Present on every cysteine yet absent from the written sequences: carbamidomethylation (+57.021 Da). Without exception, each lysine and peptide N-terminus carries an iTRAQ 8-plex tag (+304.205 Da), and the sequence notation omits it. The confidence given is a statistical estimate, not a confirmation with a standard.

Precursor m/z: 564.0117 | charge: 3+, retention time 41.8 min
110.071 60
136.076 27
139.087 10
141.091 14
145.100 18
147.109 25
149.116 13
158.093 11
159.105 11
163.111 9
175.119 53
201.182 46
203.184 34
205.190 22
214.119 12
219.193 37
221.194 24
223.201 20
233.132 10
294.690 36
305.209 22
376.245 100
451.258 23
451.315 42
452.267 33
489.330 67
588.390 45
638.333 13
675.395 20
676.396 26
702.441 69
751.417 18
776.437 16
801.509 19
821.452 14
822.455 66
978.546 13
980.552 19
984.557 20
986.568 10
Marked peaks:
- 451.315: y1 +K
- 294.690: y2^2 +H
- 776.437: y4 +GM
- 376.245: b1 +A
- 489.330: b2 +I
- 702.441: b4 +VN
- 801.509: b5 +V
- 110.071: imm. H
- 305.209: cleaved tag
Possible peptides:
  AIVNVIGMHK (prob. 99%)
Mods: only the fixed ones
Chemical formula: C62[13C]14H132N20[15N]2O18S
Calculated monoisotopic mass: 1689.0221 Da
Precursor mass error: -5.2 ppm
Explained intensity: 38%
Backbone bonds with an ion: 7 of 9
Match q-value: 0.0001
Precursor neutral mass: 1689.013 Da
Order not shown by the fragments: V3-N4, G7-M8

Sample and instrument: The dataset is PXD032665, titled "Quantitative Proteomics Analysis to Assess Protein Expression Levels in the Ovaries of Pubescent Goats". Organism(s): Capra hircus. The sample: strain: Anhui white goat; material: ovary; itraq mix: prepubertal and pubertal ovaries. Enzymatic digestion was performed using trypsin. Run on Q Exactive HF.